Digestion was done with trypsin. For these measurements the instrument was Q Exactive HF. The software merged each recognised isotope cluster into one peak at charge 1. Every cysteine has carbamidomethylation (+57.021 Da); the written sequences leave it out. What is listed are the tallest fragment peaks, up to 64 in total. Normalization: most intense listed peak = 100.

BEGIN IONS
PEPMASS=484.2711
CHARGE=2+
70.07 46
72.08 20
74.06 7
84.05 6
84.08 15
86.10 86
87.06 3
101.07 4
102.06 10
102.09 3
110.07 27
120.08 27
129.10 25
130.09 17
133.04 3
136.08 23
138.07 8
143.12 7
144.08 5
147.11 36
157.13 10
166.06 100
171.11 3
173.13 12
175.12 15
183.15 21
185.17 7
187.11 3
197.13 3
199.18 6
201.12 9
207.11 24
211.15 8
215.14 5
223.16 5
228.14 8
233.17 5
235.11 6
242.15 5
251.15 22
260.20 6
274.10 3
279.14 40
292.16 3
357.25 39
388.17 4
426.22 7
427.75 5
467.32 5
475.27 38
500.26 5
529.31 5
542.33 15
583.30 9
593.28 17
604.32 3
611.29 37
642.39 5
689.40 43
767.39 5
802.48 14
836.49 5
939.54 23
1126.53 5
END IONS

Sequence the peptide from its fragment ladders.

From precursor m/z 484.2711 and charge 2+, the neutral mass comes to 966.528 Da.

y ladder from the C-terminus, baseline water + proton = 19.018:
y1 147.11: +128.09 = K
y2 260.20: +113.09 = L/I
y3 357.25: +97.05 = P
y5 542.33: +185.08 = possibly A + N, or G + Q
y6 689.40: +147.07 = F
y7 802.48: +113.08 = L/I
Step from the final y ion to the whole peptide (MH+): 165.05 = H with the terminal +27.99

b series | from N-terminus | start H+ (1.007):
b1 166.06: +165.05 = H with the terminal +27.99
b2 279.14: +113.08 = L/I
b3 426.22: +147.08 = F
b5 611.29: +185.07 = possibly A + N, or G + Q
Final b -> MH+ less water: 338.23 = a gap, left open

Result: (+27.99)-HLF<gap 185.07>PLK, incomplete where a mass is shown. L stands for leucine or isoleucine, which have the same mass.

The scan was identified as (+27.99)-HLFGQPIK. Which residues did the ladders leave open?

The gap of 185.07 is GQ, calculated 185.080.
Total: 966.529 Da calculated, 966.528 Da from the precursor.

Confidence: 0.85
Fragment assignments:
immonium P	70.07
immonium Q-NH3	84.05
immonium K-NH3	84.08
immonium L/I	86.10
immonium Q	101.07
immonium H	110.07
immonium F	120.08
y1-H2O	129.10
y1-NH3	130.09
a1	138.07
y1	147.11
b1	166.06
internal PI-CO	183.15
internal PI	211.15
a2	251.15
y2	260.20
b2	279.14
y3	357.25
b3	426.22
precursor-H2O²⁺	475.27
y5	542.33
a5	583.30
b5-H2O	593.28
b5	611.29
y6	689.40
y7	802.48